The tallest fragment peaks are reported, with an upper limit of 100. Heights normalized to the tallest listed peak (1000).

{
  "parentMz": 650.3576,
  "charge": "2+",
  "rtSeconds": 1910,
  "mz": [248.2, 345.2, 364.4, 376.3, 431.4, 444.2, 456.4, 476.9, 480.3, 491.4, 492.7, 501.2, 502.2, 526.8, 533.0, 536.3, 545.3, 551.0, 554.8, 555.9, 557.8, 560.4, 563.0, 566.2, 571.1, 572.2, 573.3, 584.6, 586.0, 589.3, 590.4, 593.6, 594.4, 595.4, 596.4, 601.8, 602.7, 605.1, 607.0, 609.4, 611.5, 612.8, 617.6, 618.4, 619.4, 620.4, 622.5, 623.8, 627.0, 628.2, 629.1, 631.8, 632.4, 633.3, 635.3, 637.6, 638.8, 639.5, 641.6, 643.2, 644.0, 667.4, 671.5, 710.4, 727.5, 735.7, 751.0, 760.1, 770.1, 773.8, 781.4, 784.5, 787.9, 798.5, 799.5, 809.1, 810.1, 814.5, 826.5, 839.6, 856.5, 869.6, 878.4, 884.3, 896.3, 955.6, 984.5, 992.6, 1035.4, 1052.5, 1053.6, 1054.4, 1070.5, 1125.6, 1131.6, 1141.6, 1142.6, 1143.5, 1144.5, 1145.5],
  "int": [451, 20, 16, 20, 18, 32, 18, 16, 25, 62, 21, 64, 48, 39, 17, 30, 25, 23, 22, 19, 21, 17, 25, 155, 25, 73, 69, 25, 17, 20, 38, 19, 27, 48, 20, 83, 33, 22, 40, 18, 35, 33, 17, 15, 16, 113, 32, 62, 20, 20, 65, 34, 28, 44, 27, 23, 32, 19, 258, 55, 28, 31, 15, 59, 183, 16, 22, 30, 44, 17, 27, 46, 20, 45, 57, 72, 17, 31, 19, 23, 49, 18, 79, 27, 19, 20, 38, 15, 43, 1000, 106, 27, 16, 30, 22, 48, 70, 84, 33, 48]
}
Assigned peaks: 491.4 -> y4; 590.4 -> y5; 727.5 -> y6; 856.5 -> y7; 444.2 -> b2; 1125.6 -> b8; 641.6 -> precursor-H2O++
First choice: (tmt)-LTEHVNAMR - probable, 90%
PTMs: a TMT 6/10/11-plex tag on the N-terminus; Molecular formula: C52[13C]4H95N16[15N]O16S; Theoretical neutral mass: 1298.6968 Da; Explained intensity: 12%; Cleavages seen: 5 of 8; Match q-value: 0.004; Protein match: Protein bicaudal D homolog 1 (Bicd1, Q8BR07); Residues the ladder does not order: L1-T2, N6-M8

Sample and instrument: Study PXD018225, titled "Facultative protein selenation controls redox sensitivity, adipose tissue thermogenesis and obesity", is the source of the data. Sample organism: Mus musculus. Digestion of the proteins employed trypsin. Spectra from LTQ Orbitrap Velos, fragmentation method CID. Fragment tolerance: 0.5 m/z.